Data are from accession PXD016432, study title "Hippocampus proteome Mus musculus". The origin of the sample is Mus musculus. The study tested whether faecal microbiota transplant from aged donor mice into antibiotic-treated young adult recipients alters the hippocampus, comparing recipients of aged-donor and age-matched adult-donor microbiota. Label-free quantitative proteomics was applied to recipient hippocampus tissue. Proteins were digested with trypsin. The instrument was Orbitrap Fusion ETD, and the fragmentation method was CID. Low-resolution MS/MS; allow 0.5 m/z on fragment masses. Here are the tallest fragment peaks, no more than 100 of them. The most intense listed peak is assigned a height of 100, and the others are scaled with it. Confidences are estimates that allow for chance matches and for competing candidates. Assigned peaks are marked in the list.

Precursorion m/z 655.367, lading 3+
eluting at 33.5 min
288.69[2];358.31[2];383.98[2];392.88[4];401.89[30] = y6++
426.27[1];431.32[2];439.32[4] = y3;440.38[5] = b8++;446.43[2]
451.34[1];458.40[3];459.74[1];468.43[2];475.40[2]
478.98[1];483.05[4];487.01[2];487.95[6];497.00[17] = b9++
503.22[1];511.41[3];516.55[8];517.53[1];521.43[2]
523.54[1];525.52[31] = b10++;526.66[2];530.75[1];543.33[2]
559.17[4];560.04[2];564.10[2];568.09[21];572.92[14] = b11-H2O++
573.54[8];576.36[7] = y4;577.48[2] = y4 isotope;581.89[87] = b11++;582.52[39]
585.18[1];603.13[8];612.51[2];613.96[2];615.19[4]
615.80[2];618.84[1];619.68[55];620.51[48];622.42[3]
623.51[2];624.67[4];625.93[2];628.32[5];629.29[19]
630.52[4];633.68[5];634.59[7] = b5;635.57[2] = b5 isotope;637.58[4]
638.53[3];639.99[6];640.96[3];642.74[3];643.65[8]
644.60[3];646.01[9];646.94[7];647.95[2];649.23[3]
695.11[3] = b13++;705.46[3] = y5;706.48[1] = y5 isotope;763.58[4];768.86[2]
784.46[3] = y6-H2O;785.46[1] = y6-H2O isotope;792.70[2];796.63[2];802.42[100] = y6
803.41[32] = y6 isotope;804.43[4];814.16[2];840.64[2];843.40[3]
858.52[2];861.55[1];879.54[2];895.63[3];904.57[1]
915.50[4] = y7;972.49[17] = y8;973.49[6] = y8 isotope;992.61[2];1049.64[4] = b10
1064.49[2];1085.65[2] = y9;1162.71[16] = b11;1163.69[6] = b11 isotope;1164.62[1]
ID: RKHVLSGTLGIPEHTYR (99%)
Molecular formula: C87H142N28O24; Calculated mass: 1963.0752 Da; Matched intensity: 51%; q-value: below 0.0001; Source protein: Thy-1 membrane glycoprotein (Thy1, P01831); Residues: 60-76; Measured neutral mass: 1963.079 Da